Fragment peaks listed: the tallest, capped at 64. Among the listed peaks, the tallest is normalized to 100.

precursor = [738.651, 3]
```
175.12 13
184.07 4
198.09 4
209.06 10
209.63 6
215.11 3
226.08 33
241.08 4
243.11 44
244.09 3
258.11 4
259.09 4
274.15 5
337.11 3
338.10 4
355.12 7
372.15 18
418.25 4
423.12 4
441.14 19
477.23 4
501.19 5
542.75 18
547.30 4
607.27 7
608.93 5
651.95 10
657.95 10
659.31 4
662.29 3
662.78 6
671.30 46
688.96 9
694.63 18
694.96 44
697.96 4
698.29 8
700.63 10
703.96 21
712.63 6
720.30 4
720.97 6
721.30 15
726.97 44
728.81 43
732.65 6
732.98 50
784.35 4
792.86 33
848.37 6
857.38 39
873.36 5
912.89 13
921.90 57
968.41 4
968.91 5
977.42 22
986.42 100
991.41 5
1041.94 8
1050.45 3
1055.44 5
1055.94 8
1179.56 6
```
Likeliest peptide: NQEEEKDQEMNYEESRR
Match confidence: 99%
Alternatives: none in contention
Formula: C87H136N28O38S
Calculated mass: 2212.9291 Da
Bond coverage: 13 of 16
Peaks accounted for: 175.12 [y1] | 209.63 [y3++] | 215.11 [a2] | 226.08 [b2-NH3] | 241.08 [internal-EE-H2O] | 243.11 [b2] | 244.09 [internal-DQ] | 258.11 [internal-QE] | 259.09 [internal-EE] | 274.15 [y4++] | 355.12 [b3-NH3] | 372.15 [b3] | 418.25 [y3] | 477.23 [y7++] | 501.19 [b4] | 542.75 [y8++] | 547.30 [y4] | 607.27 [y9++] | 657.95 [y15+++] | 659.31 [y5-NH3] | 662.29 [y10-H2O++] | 662.78 [y10-NH3++] | 671.30 [y10++] | 700.63 [y16+++] | 720.30 [y11-NH3++] | 728.81 [y11++] | 732.65 [precursor-H2O+++] | 732.98 [precursor-NH3+++] | 784.35 [y12-NH3++] | 792.86 [y12++] | 848.37 [y13-H2O++] | 857.38 [y13++] | 873.36 [b7] | 912.89 [y14-H2O++] | 921.90 [y14++] | 977.42 [y15-H2O++] | 986.42 [y15++] | 1041.94 [y16-NH3++] | 1050.45 [y16++]

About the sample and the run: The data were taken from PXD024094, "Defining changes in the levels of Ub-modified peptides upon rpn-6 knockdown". Organism(s): Caenorhabditis elegans. Study of how proteasome loss changes ubiquitinated peptides in young adult Caenorhabditis elegans. Day-5 adult worms were fed control vector RNAi or rpn-6 RNAi, and diGly-modified peptides were enriched and quantified label-free. Digestion of the proteins employed trypsin. Mass spectrometer: Q Exactive HF. Fragmentation method: HCD.